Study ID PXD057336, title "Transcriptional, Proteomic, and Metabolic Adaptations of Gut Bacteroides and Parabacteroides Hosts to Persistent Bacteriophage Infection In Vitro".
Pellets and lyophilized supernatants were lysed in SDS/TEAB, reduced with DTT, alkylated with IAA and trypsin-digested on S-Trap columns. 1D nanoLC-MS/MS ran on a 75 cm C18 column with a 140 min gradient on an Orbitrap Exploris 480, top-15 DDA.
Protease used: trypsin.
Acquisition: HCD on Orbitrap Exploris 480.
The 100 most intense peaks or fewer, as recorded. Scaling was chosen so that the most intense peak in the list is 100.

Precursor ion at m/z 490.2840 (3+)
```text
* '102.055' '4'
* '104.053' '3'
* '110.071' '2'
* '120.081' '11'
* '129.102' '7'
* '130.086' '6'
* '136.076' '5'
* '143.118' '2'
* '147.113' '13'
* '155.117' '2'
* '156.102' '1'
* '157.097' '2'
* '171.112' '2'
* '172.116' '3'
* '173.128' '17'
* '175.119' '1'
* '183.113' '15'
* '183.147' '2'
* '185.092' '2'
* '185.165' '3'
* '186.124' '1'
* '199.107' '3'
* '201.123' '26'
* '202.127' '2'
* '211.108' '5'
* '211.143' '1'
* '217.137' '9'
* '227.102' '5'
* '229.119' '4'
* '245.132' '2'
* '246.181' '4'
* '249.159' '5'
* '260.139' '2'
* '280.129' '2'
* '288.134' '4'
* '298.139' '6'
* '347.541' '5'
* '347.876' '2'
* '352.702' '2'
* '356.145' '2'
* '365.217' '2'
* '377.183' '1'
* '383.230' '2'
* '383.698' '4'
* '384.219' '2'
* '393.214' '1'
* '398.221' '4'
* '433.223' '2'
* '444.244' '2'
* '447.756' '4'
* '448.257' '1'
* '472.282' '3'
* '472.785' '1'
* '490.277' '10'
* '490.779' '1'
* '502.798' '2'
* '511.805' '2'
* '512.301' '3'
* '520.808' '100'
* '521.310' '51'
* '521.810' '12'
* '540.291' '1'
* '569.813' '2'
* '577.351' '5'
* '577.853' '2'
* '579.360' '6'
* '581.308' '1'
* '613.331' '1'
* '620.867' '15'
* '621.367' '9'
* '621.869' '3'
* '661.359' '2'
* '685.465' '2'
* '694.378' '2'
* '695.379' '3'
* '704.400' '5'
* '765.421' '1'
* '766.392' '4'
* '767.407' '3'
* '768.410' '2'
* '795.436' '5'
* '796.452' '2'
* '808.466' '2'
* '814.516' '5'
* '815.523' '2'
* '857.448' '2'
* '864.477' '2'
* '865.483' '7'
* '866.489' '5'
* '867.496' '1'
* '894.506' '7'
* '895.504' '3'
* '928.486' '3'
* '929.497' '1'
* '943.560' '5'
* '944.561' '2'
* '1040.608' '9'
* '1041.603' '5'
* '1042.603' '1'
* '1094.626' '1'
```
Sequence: EVSLPEELRGIVK (confident, 99%)
Modified residues: none | Theoretical neutral mass: 1467.8297 Da | Mass error: +0.3 ppm | Explained intensity: 60% | Bonds covered: 8 of 12 | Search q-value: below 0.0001 | Protein match: Aspartate carbamoyltransferase regulatory chain (pyrI, A0A139LID5) | Location: 97-109 | Taxon: Bacteroides intestinalis | Precursor neutral mass: 1467.830 Da
Peak assignments:
mz,ion
520.808,y9 2+
521.310,y9 2+ 13C
201.123,a2
620.867,y11 2+
147.113,y1
521.810,y9 2+ 13C2
621.367,y11 2+ 13C
1040.608,y9
129.102,y1-H2O
130.086,y1-NH3
298.139,b3-H2O
577.351,y10 2+
1041.603,y9 13C
814.516,y7
227.102,PE internal
943.560,y8
211.108,b2-H2O
229.119,b2
102.055,a1
246.181,y2
512.301,y9-NH3 2+
472.282,y8 2+
621.869,y11 2+ 13C2
199.107,PE-CO internal
577.853,y10 2+ 13C
944.561,y8 13C
815.523,y7 13C
685.465,y6
511.805,y9-H2O 2+
171.112,GI internal
356.145,PEE internal
143.118,GI-CO internal
202.127,a2 13C
1042.603,y9 13C2
211.143,LP internal
472.785,y8 2+ 13C
Looks chimeric with: MISPLAYIHPEAK/3 at m/z 490.60, with b2 245.132, y4 444.244, y5 581.308, y7 857.448, y8 928.486